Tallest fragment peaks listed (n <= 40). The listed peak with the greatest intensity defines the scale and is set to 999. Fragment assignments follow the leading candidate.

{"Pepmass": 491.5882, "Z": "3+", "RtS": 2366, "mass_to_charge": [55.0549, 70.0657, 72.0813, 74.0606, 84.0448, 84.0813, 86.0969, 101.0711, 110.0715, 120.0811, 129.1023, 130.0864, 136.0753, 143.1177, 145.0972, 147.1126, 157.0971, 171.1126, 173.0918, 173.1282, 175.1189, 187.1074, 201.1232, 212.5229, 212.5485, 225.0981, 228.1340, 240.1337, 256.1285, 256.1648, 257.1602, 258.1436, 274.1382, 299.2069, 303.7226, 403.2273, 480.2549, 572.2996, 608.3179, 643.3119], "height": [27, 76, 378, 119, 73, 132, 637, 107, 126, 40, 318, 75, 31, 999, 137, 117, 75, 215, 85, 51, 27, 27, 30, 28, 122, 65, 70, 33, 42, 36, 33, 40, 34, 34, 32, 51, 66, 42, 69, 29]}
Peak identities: 143.1177 is a2 | 86.0969 is Imm-L/I | 72.0813 is Imm-V | 129.1023 is y1-H2O | 171.1126 is b2 | 84.0813 is Imm-K-NH3 | 110.0715 is Imm-H | 74.0606 is y1 2+ | 147.1126 is y1 | 101.0711 is Imm-Q | 157.0971 is internal GV | 130.0864 is y1-NH3 | 84.0448 is Imm-E-H2O | 228.1340 is b3 | 225.0981 is internal SH | 403.2273 is y4 | 258.1436 is y2-NH3 | 256.1648 is internal GVV | 257.1602 is y2-H2O | 136.0753 is Imm-Y | 187.1074 is internal VS
ID: GLGVVSHYQEGAQK - 90%
Modifications: none | Calculated monoisotopic mass: 1471.7419 Da | Share of listed intensity explained: 79% | Bond coverage: 4 of 13 | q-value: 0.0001 | Residues the ladder does not order: G1-L2, V4-E10, G11-Q13

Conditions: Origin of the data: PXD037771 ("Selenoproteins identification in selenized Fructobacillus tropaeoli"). The sample material stems from Fructobacillus tropaeoli. Sample conditions: strain: CRL 2034; material: cell-free extract; medium: MRSf; time: 24 h growth; extract: size-exclusion chromatography selenium peak fraction, trypsin digest. The sample was digested using trypsin. Fragmentation: HCD; instrument: Q Exactive HF.